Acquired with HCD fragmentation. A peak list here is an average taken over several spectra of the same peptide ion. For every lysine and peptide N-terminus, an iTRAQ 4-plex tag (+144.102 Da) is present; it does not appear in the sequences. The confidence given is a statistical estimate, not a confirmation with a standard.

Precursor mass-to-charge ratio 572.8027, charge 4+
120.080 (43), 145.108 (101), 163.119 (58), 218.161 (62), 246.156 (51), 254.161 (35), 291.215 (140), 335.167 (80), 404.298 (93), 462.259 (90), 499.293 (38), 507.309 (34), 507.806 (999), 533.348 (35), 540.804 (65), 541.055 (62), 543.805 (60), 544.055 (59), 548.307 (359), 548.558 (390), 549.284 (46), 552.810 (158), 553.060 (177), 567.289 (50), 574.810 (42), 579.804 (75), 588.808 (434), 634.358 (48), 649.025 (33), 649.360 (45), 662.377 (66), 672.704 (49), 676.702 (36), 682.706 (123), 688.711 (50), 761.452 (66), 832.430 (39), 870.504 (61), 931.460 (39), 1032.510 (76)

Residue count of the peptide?
17 residues.

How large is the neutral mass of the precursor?
First m/z − 1.00728, then × 4: 2287.182 Da.

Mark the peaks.
y7++ at 507.806; b10-H3PO4++ at 588.808; precursor-H3PO4++++ isotope at 548.558; precursor-H3PO4++++ at 548.307; y1+ at 291.215; cleaved tag at 145.108; y2+ at 404.298; b7++ at 462.259; y5+ at 761.452; y4+ at 662.377; a1+ at 218.161; b1+ at 246.156; b4+ at 567.289; y10-H3PO4++ at 634.358; b4-H2O+ at 549.284; imm F at 120.080; y7-NH3++ at 499.293; internal-RP at 254.161

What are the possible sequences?
#1 TSFSLSRPSS[+79.9663]PRVEELK - firm, 98%